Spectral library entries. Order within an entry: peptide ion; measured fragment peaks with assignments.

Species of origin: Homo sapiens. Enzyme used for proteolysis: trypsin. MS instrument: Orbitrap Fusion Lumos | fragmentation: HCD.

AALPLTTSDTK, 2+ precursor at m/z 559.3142
110.072 (0.026)
120.082 (0.046)
129.103 (0.142) [y1-H2O]
130.087 (0.040) [y1-NH3]
136.077 (0.153)
143.083 (0.054) [b2]
147.114 (0.142) [y1]
155.046 (0.031)
159.093 (0.419)
169.135 (0.043)
170.062 (0.024)
172.073 (0.252)
175.121 (0.052)
183.151 (0.093)
185.095 (0.025)
197.130 (0.039)
199.182 (0.099)
211.146 (0.100)
215.141 (0.036)
227.177 (0.122)
229.624 (0.129)
240.136 (0.058)
243.136 (0.033)
244.168 (0.026)
248.163 (0.123) [y2]
249.161 (0.098)
256.168 (0.030) [b3]
257.163 (0.098)
260.199 (0.027)
262.153 (0.231)
277.157 (0.034)
285.158 (0.180)
288.173 (0.054)
298.157 (0.062)
300.170 (0.034)
315.184 (0.085)
316.169 (0.115)
333.195 (1.000)
368.237 (0.028)
403.202 (0.033)
413.257 (0.065)
422.728 (0.054) [y8-H2O²⁺]
431.734 (0.214) [y8²⁺]
440.231 (0.026)
446.280 (0.157)
450.224 (0.040) [y4]
457.211 (0.045)
474.236 (0.125)
551.268 (0.057) [y5]
582.203 (0.025)
597.291 (0.054)
615.305 (0.111) [internal-PLTTSD]
634.310 (0.024) [y6-H2O]
652.321 (0.263) [y6]
670.358 (0.806)
765.406 (0.122) [y7]
833.424 (0.230)
841.404 (0.088)
844.447 (0.039) [y8-H2O]
860.405 (0.030)
862.460 (0.519) [y8]
875.473 (0.042)
888.482 (0.033)
1004.484 (0.040)
Conf.: 0.99

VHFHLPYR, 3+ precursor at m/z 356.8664
110.072 (0.333) [imm. H]
120.082 (0.168) [imm. F]
129.103 (0.062)
136.077 (0.124) [imm. Y]
147.113 (0.090)
156.114 (0.058)
158.094 (0.143) [y1-NH3]
164.119 (0.081)
166.063 (0.188)
175.121 (0.877) [y1]
181.062 (0.046)
183.150 (0.070)
187.108 (0.099)
197.604 (0.137)
199.073 (0.102)
199.182 (0.047)
212.119 (0.077)
218.122 (0.110) [y3²⁺]
220.110 (0.112)
223.157 (0.057) [internal-HL-CO]
227.067 (0.066)
233.131 (0.168) [internal-PY-CO]
237.136 (0.336) [b2]
247.140 (0.196)
251.150 (0.064) [internal-HL]
257.142 (0.335) [internal-HF-CO]
261.126 (0.091) [internal-PY]
268.109 (0.067)
271.178 (0.182)
285.012 (0.046)
285.137 (0.319) [internal-HF]
287.009 (0.249)
288.205 (0.261)
312.157 (0.092)
313.131 (0.076)
321.159 (0.130) [y2-NH3]
329.174 (0.065)
338.184 (0.249) [y2]
340.152 (0.132)
343.194 (0.052) [y5²⁺]
348.170 (0.055)
384.207 (0.440) [b3]
398.221 (0.053) [internal-FHL]
401.290 (0.281)
404.186 (0.345)
417.227 (0.062) [y3-H2O]
418.212 (0.231) [y3-NH3]
422.197 (0.065) [internal-HFH]
435.238 (1.000) [y3]
450.192 (0.111)
451.269 (0.095)
493.268 (0.110) [a4]
512.322 (0.177)
521.264 (0.053) [b4]
548.324 (0.248) [y4]
563.339 (0.051)
569.348 (0.056)
581.345 (0.061)
597.345 (0.118)
599.356 (0.421)
609.341 (0.080)
627.353 (0.554)
685.383 (0.206) [y5]
832.462 (0.116) [y6]
Conf.: 0.99

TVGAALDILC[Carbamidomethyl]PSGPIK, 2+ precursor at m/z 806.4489
120.081 (0.125)
129.067 (0.069) [internal-GA]
129.103 (0.247) [y1-H2O]
136.076 (0.141)
147.113 (0.117) [y1]
155.083 (0.086) [internal-GP]
169.098 (0.070)
173.130 (0.650) [a2]
175.120 (0.098)
178.338 (0.094)
183.150 (0.093)
186.126 (0.352)
197.130 (0.058)
200.104 (0.146) [internal-GAA]
201.125 (0.294) [b2]
214.121 (0.298)
215.141 (0.093)
228.136 (0.066) [internal-VGA]
249.161 (0.083)
254.152 (0.056)
258.148 (0.336) [b3]
260.199 (0.097) [y2]
277.156 (0.071)
283.143 (0.123)
285.195 (0.082)
288.205 (0.080)
300.155 (0.094) [internal-ALD]
301.189 (0.095) [a4]
311.173 (0.097) [b4-H2O]
313.187 (0.059) [internal-GAAL]
327.205 (0.111)
329.186 (0.149) [b4]
354.215 (0.060)
355.201 (0.073) [internal-SGPI]
357.253 (0.127) [y3]
382.211 (0.228) [b5-H2O]
400.223 (0.076) [b5]
414.277 (0.195) [y4]
424.257 (0.083)
452.260 (0.064)
495.296 (0.121) [b6-H2O]
513.306 (0.065) [b6]
514.300 (0.103)
541.303 (0.121) [y10-H2O²⁺]
580.354 (0.063) [y6-H2O]
598.362 (1.000) [y6]
628.326 (0.064) [b7]
724.385 (0.058)
740.369 (0.065) [y7-H2O]
758.395 (0.657) [y7]
870.523 (0.106)
871.479 (0.594) [y8]
958.565 (0.077)
984.560 (0.421) [y9]
993.564 (0.109)
998.619 (0.125)
1099.595 (0.864) [y10]
1122.627 (0.072)
1132.551 (0.061)
1212.673 (0.487) [y11]
1283.703 (0.295) [y12]
1285.699 (0.159)
1369.799 (0.060)
1411.790 (0.344) [y14]
Conf.: 0.99

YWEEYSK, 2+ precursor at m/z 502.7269
120.082 (0.117)
129.103 (0.296) [y1-H2O]
136.077 (0.691) [imm. Y]
147.114 (0.129) [y1]
159.093 (0.110) [imm. W]
175.121 (0.297)
185.166 (0.052)
187.108 (0.132)
187.145 (0.051)
191.083 (0.318)
195.078 (0.210)
213.089 (0.065)
215.105 (0.077)
216.136 (0.053) [y2-H2O]
229.133 (0.115)
234.147 (0.181) [y2]
246.159 (0.115)
259.094 (0.075)
322.158 (0.285) [a2]
334.656 (0.048)
339.649 (0.072)
345.227 (0.491)
348.655 (0.097)
350.153 (0.073) [b2]
397.213 (0.193) [y3]
400.205 (0.058)
400.706 (0.077)
412.680 (0.054) [y6-NH3²⁺]
445.176 (0.064) [internal-WEE]
454.234 (0.130)
460.255 (1.000)
484.222 (0.059)
494.292 (0.068)
526.257 (0.151) [y4]
573.341 (0.431)
594.828 (0.067)
595.248 (0.063)
600.389 (0.084)
637.289 (0.142) [y5-H2O]
650.347 (0.052)
655.299 (0.456) [y5]
668.304 (0.069)
678.286 (0.097)
686.428 (0.061)
688.336 (0.138)
696.300 (0.241)
697.303 (0.259)
714.306 (0.090)
729.432 (0.211)
765.362 (0.052)
781.394 (0.075)
782.394 (0.128)
790.395 (0.074)
791.375 (0.054)
792.382 (0.095)
800.402 (0.077)
809.386 (0.139)
810.389 (0.173)
827.406 (0.107)
828.402 (0.128)
841.380 (0.300) [y6]
876.501 (0.306)
988.451 (0.054)
989.451 (0.085)
Conf.: 0.99